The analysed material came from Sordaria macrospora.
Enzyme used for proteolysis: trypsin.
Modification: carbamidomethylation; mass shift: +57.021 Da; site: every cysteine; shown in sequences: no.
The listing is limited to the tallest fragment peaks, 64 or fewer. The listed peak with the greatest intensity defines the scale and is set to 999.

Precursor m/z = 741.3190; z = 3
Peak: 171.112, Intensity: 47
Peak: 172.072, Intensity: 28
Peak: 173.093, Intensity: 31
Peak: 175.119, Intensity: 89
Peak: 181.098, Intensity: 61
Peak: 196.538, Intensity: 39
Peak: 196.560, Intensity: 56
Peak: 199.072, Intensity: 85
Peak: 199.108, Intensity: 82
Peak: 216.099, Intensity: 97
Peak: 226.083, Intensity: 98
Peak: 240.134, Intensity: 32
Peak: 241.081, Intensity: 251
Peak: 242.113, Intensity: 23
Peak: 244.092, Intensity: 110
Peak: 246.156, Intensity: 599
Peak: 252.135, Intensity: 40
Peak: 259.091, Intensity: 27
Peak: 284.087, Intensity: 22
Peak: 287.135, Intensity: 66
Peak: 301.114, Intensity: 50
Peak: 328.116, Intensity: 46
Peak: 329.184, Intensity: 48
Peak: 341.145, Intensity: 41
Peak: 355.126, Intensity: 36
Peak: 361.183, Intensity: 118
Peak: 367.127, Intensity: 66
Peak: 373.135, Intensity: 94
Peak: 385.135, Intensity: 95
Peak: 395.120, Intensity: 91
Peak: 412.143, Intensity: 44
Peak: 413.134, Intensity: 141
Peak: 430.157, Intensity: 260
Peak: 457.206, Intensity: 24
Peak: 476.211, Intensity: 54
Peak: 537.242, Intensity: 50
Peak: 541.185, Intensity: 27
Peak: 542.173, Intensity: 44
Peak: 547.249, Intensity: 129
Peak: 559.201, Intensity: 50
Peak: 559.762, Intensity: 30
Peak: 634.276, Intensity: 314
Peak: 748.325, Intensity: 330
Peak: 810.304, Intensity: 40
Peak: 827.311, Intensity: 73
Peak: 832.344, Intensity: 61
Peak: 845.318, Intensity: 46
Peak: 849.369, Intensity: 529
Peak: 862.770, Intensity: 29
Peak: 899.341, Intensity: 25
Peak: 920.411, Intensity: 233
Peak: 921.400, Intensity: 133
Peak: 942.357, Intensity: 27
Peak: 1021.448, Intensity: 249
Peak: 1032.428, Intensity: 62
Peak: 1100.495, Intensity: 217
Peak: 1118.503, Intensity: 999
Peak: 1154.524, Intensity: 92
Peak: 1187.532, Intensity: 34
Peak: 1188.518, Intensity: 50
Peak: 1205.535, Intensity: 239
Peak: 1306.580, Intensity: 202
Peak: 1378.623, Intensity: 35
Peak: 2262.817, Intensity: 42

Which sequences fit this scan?
(ac)-SENGEANTATSPTATNSADDAR
Confidence: 0.99
Close rivals: -

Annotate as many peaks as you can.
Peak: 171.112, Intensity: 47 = PT-28 internal
Peak: 172.072, Intensity: 28 = NG internal
Peak: 173.093, Intensity: 31 = TA internal
Peak: 175.119, Intensity: 89 = y1
Peak: 181.098, Intensity: 61 = y3^2
Peak: 196.538, Intensity: 39 = n/a
Peak: 196.560, Intensity: 56 = n/a
Peak: 199.072, Intensity: 85 = n/a
Peak: 199.108, Intensity: 82 = PT internal
Peak: 216.099, Intensity: 97 = NT internal
Peak: 226.083, Intensity: 98 = EN-18 internal
Peak: 240.134, Intensity: 32 = n/a
Peak: 241.081, Intensity: 251 = b2-18
Peak: 242.113, Intensity: 23 = n/a
Peak: 244.092, Intensity: 110 = EN internal
Peak: 246.156, Intensity: 599 = y2
Peak: 252.135, Intensity: 40 = n/a
Peak: 259.091, Intensity: 27 = b2
Peak: 284.087, Intensity: 22 = n/a
Peak: 287.135, Intensity: 66 = ANT internal
Peak: 301.114, Intensity: 50 = ENG internal
Peak: 328.116, Intensity: 46 = n/a
Peak: 329.184, Intensity: 48 = n/a
Peak: 341.145, Intensity: 41 = n/a
Peak: 355.126, Intensity: 36 = b3-18
Peak: 361.183, Intensity: 118 = y3
Peak: 367.127, Intensity: 66 = n/a
Peak: 373.135, Intensity: 94 = b3
Peak: 385.135, Intensity: 95 = n/a
Peak: 395.120, Intensity: 91 = n/a
Peak: 412.143, Intensity: 44 = b4-18
Peak: 413.134, Intensity: 141 = b4-17
Peak: 430.157, Intensity: 260 = b4
Peak: 457.206, Intensity: 24 = n/a
Peak: 476.211, Intensity: 54 = y4
Peak: 537.242, Intensity: 50 = n/a
Peak: 541.185, Intensity: 27 = b5-18
Peak: 542.173, Intensity: 44 = b5-17
Peak: 547.249, Intensity: 129 = y5
Peak: 559.201, Intensity: 50 = b5
Peak: 559.762, Intensity: 30 = y11^2
Peak: 634.276, Intensity: 314 = y6
Peak: 748.325, Intensity: 330 = y7
Peak: 810.304, Intensity: 40 = n/a
Peak: 827.311, Intensity: 73 = b8-18
Peak: 832.344, Intensity: 61 = y8-17
Peak: 845.318, Intensity: 46 = b8
Peak: 849.369, Intensity: 529 = y8
Peak: 862.770, Intensity: 29 = n/a
Peak: 899.341, Intensity: 25 = b9-17
Peak: 920.411, Intensity: 233 = y9
Peak: 921.400, Intensity: 133 = n/a
Peak: 942.357, Intensity: 27 = n/a
Peak: 1021.448, Intensity: 249 = y10
Peak: 1032.428, Intensity: 62 = n/a
Peak: 1100.495, Intensity: 217 = y11-18
Peak: 1118.503, Intensity: 999 = y11
Peak: 1154.524, Intensity: 92 = n/a
Peak: 1187.532, Intensity: 34 = y12-18
Peak: 1188.518, Intensity: 50 = y12-17
Peak: 1205.535, Intensity: 239 = y12
Peak: 1306.580, Intensity: 202 = y13
Peak: 1378.623, Intensity: 35 = n/a
Peak: 2262.817, Intensity: 42 = n/a